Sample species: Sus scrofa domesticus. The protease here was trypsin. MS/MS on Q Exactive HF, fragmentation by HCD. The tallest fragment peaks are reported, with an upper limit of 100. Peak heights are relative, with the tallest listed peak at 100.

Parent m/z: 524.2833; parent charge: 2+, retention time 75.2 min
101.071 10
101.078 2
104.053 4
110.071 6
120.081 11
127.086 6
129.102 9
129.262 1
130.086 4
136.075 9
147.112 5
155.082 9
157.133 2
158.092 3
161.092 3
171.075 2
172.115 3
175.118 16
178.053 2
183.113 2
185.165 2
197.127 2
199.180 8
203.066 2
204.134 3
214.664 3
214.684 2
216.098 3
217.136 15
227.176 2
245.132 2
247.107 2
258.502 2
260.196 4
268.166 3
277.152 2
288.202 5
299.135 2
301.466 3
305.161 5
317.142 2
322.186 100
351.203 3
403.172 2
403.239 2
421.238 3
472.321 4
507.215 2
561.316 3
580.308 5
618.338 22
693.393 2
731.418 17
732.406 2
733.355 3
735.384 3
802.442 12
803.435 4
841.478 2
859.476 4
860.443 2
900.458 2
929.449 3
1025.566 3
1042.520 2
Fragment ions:
- 175.118: y1 +R
- 288.202: y2 +L
- 561.316: y4 +C(+57.02)L
- 618.338: y5 +G
- 731.418: y6 +I
- 859.476: y7 +Q
- 317.142: b3 +TSQ
- 158.092: y1-NH3
- 171.075: b2-H2O
- 299.135: b3-H2O
- 161.092: a2
- 101.071: imm. Q
Leading candidate: TSQIGC(+57.02)LLR
Assignment confidence: very high
Modifications: carbamidomethylation on C6 | Calculated mass: 1046.5543 Da | Intensity explained: 23% | Measured neutral mass: 1046.552 Da | Residues the ladder does not order: T1-S2, C6-L7